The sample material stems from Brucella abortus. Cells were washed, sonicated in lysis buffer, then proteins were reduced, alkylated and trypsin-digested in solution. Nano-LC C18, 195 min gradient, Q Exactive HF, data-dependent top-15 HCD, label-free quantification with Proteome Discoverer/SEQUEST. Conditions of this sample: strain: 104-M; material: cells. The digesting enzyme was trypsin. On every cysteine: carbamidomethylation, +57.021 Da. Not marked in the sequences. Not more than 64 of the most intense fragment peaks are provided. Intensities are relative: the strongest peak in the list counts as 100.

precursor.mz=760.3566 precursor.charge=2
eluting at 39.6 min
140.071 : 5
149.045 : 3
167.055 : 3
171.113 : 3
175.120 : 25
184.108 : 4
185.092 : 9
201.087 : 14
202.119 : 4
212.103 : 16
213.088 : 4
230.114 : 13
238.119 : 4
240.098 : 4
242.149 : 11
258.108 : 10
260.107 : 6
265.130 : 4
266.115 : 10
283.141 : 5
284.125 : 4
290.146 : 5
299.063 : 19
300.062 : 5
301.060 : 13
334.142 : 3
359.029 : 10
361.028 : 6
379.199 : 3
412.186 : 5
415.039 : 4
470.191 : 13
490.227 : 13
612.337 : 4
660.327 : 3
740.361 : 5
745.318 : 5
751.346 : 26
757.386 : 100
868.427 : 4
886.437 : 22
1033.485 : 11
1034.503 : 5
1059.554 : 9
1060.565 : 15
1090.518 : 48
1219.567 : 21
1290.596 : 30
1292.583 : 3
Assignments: 175.120 is y1; 290.146 is y2; 490.227 is y4; 660.327 is y6; 757.386 is y7; 379.199 is y7²⁺; 886.437 is y8; 1033.485 is y9; 1090.518 is y10; 1219.567 is y11; 1290.596 is y12; 230.114 is b2; 740.361 is y7-NH3; 868.427 is y8-H2O; 212.103 is b2-H2O; 213.088 is b2-NH3; 283.141 is b3-H2O; 284.125 is b3-NH3; 412.186 is b4-H2O; 470.191 is b5-NH3; 745.318 is b7-H2O; 202.119 is a2; 751.346 is prec-H2O²⁺; 171.113 is GI internal; 201.087 is AE internal; 240.098 is AEG-H2O internal; 242.149 is GIA internal; 258.108 is AEG internal; 334.142 is EGF internal
Best match: QTAEGFEPGIAEDR
Est. probability: 0.99
PTMs: none | Molecular formula: C64H98N18O25 | Calculated mass: 1518.6951 Da | Explained intensity: 76% | Bond coverage: 10 of 13 | Protein: Hypothetical FrnE (BruAb2_0647, Q577X6) | Location: 211-224 | Residues whose order the peaks leave open: Q1-T2, G9-I10, A11-E12